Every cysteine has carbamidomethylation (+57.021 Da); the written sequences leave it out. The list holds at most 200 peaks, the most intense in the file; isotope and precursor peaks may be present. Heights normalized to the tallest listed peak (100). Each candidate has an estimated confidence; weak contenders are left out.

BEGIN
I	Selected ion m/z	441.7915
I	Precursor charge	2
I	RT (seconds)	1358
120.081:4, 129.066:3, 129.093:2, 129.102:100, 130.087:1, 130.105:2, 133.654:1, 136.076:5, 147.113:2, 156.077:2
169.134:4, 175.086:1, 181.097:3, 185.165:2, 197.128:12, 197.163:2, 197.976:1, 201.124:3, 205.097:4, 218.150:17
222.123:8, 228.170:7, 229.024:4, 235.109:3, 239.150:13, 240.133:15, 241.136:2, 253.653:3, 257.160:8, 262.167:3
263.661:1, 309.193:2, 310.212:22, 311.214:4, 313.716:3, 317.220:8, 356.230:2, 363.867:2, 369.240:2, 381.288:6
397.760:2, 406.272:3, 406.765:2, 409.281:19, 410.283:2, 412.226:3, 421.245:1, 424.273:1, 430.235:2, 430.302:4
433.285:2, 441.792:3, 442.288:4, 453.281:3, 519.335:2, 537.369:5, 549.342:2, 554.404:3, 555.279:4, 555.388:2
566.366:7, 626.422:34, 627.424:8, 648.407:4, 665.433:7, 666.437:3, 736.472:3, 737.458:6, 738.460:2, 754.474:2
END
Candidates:
1. KQPVIVKA [0.99]
Modifications: none | Molecular formula: C41H75N11O10 | Calculated mass: 881.5698 Da | Precursor error: -1.6 ppm | Bond coverage: 5 of 7 | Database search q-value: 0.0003 | Precursor neutral mass: 881.568 Da
Annotated peaks: 218.150 [y2]; 317.220 [y3]; 430.302 [y4]; 626.422 [y6]; 313.716 [y6(2+)]; 754.474 [y7]; 257.160 [b2]; 453.281 [b4]; 566.366 [b5]; 665.433 [b6]; 201.124 [y2-17]; 737.458 [y7-17]; 239.150 [b2-18]; 240.133 [b2-17]; 549.342 [b5-17]; 648.407 [b6-17]; 441.792 [prec(2+)]; 310.212 [PVI internal]; 409.281 [PVIV internal]; 241.136 [b2-17 isotope]; 311.214 [PVI internal isotope]; 410.283 [PVIV internal isotope]; 627.424 [y6 isotope]; 666.437 [b6 isotope]; 738.460 [y7-17 isotope]

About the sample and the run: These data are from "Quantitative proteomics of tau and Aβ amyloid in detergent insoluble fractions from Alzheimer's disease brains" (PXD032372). Source organism: Homo sapiens. Sample conditions: material: frontal cortex; clinical group: Alzheimer's disease. Proteins were cut into peptides with Lys-N. Acquisition: HCD on Orbitrap Eclipse.